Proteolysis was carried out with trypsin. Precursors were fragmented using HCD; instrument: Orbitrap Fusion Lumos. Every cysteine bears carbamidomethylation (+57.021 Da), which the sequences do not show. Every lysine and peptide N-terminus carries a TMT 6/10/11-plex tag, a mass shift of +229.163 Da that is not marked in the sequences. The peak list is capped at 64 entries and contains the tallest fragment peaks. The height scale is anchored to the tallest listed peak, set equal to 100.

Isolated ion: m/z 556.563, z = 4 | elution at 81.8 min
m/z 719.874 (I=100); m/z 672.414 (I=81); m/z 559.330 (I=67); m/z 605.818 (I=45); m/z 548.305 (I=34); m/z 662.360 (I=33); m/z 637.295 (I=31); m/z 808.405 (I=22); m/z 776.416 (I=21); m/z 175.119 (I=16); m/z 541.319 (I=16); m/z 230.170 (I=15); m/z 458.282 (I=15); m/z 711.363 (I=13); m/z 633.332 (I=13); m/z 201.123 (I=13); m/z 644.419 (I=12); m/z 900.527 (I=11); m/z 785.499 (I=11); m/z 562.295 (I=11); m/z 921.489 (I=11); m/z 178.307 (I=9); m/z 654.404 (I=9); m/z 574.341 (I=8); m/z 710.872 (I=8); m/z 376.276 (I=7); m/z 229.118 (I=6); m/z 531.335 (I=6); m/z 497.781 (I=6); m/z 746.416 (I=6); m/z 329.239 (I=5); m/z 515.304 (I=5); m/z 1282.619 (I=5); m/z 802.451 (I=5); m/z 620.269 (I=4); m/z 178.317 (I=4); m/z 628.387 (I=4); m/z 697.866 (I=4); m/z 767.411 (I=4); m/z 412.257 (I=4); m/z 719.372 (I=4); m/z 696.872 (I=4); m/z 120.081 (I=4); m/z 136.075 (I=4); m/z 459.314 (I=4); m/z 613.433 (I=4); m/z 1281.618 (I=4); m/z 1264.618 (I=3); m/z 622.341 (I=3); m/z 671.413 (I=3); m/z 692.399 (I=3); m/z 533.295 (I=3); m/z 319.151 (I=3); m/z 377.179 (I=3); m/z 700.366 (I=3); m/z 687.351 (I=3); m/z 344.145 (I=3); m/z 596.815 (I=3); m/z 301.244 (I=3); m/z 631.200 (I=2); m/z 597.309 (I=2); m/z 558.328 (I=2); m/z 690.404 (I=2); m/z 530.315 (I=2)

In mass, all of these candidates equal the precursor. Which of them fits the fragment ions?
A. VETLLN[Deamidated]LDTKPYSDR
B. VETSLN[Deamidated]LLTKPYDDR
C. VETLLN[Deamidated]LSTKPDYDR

A

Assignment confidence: very high
What each peak is: y1 175.119 | y3 377.179 | y5 637.295 | y5(2+) 319.151 | y6(2+) 497.781 | y7(2+) 548.305 | y8(2+) 605.818 | y9(2+) 662.360 | y10(2+) 719.874 | y11(2+) 776.416 | b1 329.239 | b2 458.282 | b3 559.330 | b4 672.414 | b5 785.499 | b6 900.527 | y5-NH3 620.269 | y8-H2O(2+) 596.815 | y8-NH3(2+) 597.309 | y10-H2O(2+) 710.872 | y10-NH3(2+) 711.363 | y11-H2O(2+) 767.411 | b3-H2O 541.319 | b4-H2O 654.404 | a1 301.244 | a3 531.335 | a4 644.419 | LN[Deamidated]-CO internal 201.123 | LN[Deamidated] internal 229.118 | N[Deamidated]LD internal 344.145 | TK internal 459.314 | DTK internal 574.341 | immonium Y 136.075 | cleaved tag 230.170